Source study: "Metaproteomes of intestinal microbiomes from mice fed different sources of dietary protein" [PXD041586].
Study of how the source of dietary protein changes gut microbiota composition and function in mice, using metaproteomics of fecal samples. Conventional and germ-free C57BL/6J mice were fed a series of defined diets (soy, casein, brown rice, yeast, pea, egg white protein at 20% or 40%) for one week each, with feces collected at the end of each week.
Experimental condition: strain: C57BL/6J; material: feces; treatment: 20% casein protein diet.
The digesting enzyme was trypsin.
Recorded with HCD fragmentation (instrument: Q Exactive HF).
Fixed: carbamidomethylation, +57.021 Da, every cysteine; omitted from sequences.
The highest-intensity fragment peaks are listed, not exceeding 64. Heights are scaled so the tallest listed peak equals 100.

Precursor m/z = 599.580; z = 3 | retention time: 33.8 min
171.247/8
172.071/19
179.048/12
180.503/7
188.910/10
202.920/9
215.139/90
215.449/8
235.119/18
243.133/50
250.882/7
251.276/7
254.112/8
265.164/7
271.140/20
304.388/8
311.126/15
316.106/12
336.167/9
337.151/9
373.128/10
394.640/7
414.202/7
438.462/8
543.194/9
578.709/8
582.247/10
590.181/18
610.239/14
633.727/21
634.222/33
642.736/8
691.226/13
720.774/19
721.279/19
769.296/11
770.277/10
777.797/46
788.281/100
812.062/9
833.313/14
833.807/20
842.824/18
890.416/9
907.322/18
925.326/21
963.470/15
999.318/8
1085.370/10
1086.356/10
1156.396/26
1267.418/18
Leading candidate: IENGVQACHPTGCGHC (confidence 0.99)
Chemical formula: C70H109N25O25S3; Share of listed intensity explained: 79%; Backbone bonds with an ion: 13 of 15; Protein: Mucin-2 (Fcgbp, E9Q9C6); Position in protein: 2019-2034; Precursor neutral mass: 1795.718 Da; Residues the ladder does not order: I1-E2, G12-C13
What each peak is: 172.071 int(NG), 179.048 y1, 215.139 a2, 235.119 int(HP), 243.133 b2, 271.140 int(NGV), 316.106 y2, 336.167 int(HPT), 373.128 y3, 394.640 y7(2+), 414.202 b4, 543.194 y9(2+), 578.709 y10(2+), 590.181 y5, 610.239 int(PTGCGH), 633.727 y11-H2O(2+), 634.222 y11-NH3(2+), 642.736 y11(2+), 691.226 y6, 720.774 y13(2+), 721.279 y13(2+) 13C, 769.296 y14-NH3(2+), 770.277 y7-H2O, 777.797 y14(2+), 788.281 y7, 833.313 y15-H2O(2+), 833.807 y15-NH3(2+), 907.322 y8-H2O, 925.326 y8, 1085.370 y9, 1156.396 y10, 1267.418 y11-NH3